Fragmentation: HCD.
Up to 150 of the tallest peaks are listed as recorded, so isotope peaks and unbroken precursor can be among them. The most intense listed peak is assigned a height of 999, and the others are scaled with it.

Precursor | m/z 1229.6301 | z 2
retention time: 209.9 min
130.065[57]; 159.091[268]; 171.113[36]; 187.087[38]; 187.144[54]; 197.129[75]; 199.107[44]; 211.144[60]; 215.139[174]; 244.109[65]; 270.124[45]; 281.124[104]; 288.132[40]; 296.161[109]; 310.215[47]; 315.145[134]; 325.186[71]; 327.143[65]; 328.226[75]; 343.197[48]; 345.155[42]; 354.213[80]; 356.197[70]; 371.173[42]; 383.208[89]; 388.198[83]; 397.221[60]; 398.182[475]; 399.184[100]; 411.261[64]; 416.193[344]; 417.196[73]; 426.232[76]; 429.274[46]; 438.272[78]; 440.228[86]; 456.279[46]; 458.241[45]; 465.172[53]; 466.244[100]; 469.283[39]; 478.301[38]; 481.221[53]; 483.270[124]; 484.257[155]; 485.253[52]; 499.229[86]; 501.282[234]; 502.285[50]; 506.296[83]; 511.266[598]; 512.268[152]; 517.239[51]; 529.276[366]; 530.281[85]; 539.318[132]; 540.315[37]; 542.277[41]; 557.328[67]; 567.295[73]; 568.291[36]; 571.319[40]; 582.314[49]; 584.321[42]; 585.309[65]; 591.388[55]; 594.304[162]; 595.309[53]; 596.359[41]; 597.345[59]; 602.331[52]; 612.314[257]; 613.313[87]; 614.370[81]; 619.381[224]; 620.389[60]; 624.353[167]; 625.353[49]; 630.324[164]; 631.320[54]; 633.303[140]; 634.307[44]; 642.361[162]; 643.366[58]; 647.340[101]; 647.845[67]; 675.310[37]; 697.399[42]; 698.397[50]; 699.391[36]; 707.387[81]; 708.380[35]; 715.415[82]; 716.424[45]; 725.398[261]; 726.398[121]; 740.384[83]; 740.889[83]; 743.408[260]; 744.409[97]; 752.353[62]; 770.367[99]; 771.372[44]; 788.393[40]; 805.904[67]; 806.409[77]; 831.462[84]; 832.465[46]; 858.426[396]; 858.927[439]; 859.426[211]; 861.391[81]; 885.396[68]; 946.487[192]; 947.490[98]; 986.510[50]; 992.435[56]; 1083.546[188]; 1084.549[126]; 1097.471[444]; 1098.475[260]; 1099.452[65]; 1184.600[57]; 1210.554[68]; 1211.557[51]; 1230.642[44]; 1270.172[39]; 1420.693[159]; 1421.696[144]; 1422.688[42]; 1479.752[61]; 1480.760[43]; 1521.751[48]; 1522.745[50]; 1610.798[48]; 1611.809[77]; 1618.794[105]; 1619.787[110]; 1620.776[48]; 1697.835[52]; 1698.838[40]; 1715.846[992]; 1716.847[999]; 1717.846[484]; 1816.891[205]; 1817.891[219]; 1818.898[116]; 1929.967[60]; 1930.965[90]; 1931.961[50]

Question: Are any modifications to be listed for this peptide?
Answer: None to report.

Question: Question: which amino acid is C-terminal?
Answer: Serine [S].

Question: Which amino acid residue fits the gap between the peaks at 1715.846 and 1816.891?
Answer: Taking the difference yields 101.045, in agreement with threonine (T), residue mass 101.048.

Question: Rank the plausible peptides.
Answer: {"AGWTIITPPTPIIPDDHPLWMS": 0.99}

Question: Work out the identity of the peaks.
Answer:
* 159.091 = Imm-W
* 171.113 = internal TP-CO
* 187.144 = internal TI-CO
* 197.129 = internal TI-H2O
* 199.107 = internal TP
* 211.144 = internal PI
* 215.139 = internal TI
* 244.109 = internal GW
* 270.124 = internal WT-H2O
* 288.132 = internal WT
* 296.161 = internal TPP
* 315.145 = b3
* 327.143 = internal GWT-H2O
* 345.155 = internal GWT
* 388.198 = a4
* 397.221 = internal PLW
* 398.182 = b4-H2O
* 399.184 = b4-H2O isotope
* 416.193 = b4
* 417.196 = b4 isotope
* 429.274 = internal TIIT
* 458.241 = internal GWTI
* 465.172 = internal PDDH
* 501.282 = a5
* 502.285 = a5 isotope
* 506.296 = internal PPTPI
* 511.266 = b5-H2O
* 512.268 = b5-H2O isotope
* 529.276 = b5
* 530.281 = b5 isotope
* 614.370 = a6
* 619.381 = internal PPTPII
* 620.389 = internal PPTPII isotope
* 624.353 = b6-H2O
* 625.353 = b6-H2O isotope
* 633.303 = y5
* 634.307 = y5 isotope
* 642.361 = b6
* 643.366 = b6 isotope
* 675.310 = internal PDDHPL
* 715.415 = a7
* 716.424 = a7 isotope
* 725.398 = b7-H2O
* 726.398 = b7-H2O isotope
* 743.408 = b7
* 744.409 = b7 isotope
* 752.353 = y6-H2O
* 770.367 = y6
* 771.372 = y6 isotope
* 858.426 = y15++
* 858.927 = y15++ isotope
* 859.426 = y15++ 2nd isotope
* 885.396 = y7
* 1097.471 = y9
* 1098.475 = y9 isotope
* 1210.554 = y10
* 1211.557 = y10 isotope
* 1420.693 = y12
* 1421.696 = y12 isotope
* 1422.688 = y12 2nd isotope
* 1521.751 = y13
* 1522.745 = y13 isotope
* 1618.794 = y14
* 1619.787 = y14 isotope
* 1697.835 = y15-H2O
* 1698.838 = y15-H2O isotope
* 1715.846 = y15
* 1716.847 = y15 isotope
* 1717.846 = y15 2nd isotope
* 1816.891 = y16
* 1817.891 = y16 isotope
* 1818.898 = y16 2nd isotope
* 1929.967 = y17
* 1930.965 = y17 isotope
* 1931.961 = y17 2nd isotope